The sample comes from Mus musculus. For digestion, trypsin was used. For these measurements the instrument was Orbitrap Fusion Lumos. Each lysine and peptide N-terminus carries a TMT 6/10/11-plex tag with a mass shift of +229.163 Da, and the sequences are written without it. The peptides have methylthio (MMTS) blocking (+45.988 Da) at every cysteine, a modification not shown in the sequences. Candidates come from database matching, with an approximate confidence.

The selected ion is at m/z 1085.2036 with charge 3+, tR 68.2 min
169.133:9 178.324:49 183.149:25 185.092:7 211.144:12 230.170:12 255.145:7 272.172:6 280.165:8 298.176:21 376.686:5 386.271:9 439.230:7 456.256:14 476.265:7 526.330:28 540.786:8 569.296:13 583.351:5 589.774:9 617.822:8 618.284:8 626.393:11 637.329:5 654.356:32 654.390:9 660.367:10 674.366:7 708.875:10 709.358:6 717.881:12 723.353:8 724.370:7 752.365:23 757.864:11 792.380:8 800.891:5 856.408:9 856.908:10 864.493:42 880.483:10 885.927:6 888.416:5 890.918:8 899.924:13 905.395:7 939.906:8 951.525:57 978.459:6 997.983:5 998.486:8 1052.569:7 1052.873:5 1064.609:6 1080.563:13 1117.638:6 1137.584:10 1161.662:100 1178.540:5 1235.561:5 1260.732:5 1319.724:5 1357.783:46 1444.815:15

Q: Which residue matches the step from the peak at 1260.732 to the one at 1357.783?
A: A gap of 97.051 fits proline (P), residue mass 97.053.

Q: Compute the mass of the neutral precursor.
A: Result 3252.589 Da; calc: (m/z − 1.00728) × 3.

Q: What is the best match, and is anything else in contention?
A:
* RAS(ph)GAPEAEGPLSCQSPVPISPLPTPSPR, 0.99

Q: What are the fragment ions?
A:
  272.17 y2 +PR
  456.26 y4 +PS
  654.36 y6 +PT
  864.49 y8 +PL
  951.53 y9 +S
  476.27 y9++
  1064.61 y10 +I
  1161.66 y11 +P
  1260.73 y12 +V
  1357.78 y13 +P
  1444.82 y14 +S
  386.27 b1 +R
  752.37 b5
  376.69 b5++
  978.46 b7 +PE
  1178.54 b9 +AE
  589.77 b9++
  1235.56 b10 +G
  618.28 b10++
  723.35 b12++ +PL
  905.40 b15++ +SCQ
  255.15 y2-NH3
  439.23 y4-NH3
  637.33 y6-NH3
  526.33 b3-H3PO4
  583.35 b4-H3PO4
  654.39 b5-H3PO4
  880.48 b7-H3PO4
  1080.56 b9-H3PO4
  540.79 b9-H3PO4++
  1137.58 b10-H3PO4
  569.30 b10-H3PO4++
  617.82 b11-H3PO4++
  674.37 b12-H3PO4++
  717.88 b13-H3PO4++
  757.86 b13-H2O++
  792.38 b14-H3PO4++
  856.41 b15-H3PO4++
  899.92 b16-H3PO4++
  939.91 b16-H2O++
  997.98 b18-H3PO4++
  724.37 a5
  183.15 internal PL-CO
  185.09 internal SP
  211.14 internal PL
  280.17 internal PLS-H2O
  298.18 internal PLS
  230.17 whole tag
  856.91 b15-H3PO4++ iso1
  998.49 b18-H3PO4++ iso1

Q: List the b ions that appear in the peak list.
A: b1, b5, b7, b9, b10, b12 and b15.

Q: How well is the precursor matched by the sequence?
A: The computed m/z is 1085.2031; the error is therefore +0.4 ppm.